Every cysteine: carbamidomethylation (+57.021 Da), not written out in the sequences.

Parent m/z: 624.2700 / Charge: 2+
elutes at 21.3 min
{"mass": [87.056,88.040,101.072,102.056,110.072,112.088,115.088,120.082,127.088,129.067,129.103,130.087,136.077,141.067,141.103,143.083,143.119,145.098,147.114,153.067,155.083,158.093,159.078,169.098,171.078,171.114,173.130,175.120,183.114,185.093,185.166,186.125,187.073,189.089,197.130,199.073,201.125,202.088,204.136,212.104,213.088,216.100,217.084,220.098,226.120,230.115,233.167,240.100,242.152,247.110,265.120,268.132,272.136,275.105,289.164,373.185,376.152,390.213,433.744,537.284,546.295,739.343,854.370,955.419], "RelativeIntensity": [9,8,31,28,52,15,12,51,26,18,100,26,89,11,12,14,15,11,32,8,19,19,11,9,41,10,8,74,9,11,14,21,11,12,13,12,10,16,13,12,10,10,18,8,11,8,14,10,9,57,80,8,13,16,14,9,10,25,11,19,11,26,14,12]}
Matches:
1) EYTDDSFTNR 99%
PTMs: none
Chemical formula: C52H74N14O22
Monoisotopic mass: 1246.5102 Da
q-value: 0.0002
Protein's organism: Rattus norvegicus
Neutral mass: 1246.525 Da
Stretches of unproven order: E1-Y2, D5-S6
Identified fragments: 175.120 [y1 +R]; 289.164 [y2 +N]; 390.213 [y3 +T]; 537.284 [y4 +F]; 739.343 [y6 +DS]; 854.370 [y7 +D]; 955.419 [y8 +T]; 158.093 [y1-17]; 272.136 [y2-17]; 373.185 [y3-17]; 275.105 [b2-18]; 376.152 [b3-18]; 102.056 [a1]; 265.120 [a2]; 87.056 [imm(N)]; 88.040 [imm(D)]; 112.088 [imm(R-17)]; 120.082 [imm(F)]; 136.077 [imm(Y)]

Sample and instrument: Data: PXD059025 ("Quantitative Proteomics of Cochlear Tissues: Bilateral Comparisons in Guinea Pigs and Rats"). Species in the dataset: Rattus norvegicus and Cavia porcellus. Sample conditions: run type: fraction series; material: cochlea (whole tissue); health: healthy; extract: SDS-PAGE in-gel trypsin digest; fraction: gel slice 2. Digestion protease: trypsin. The instrument was Q Exactive, and the fragmentation method was HCD.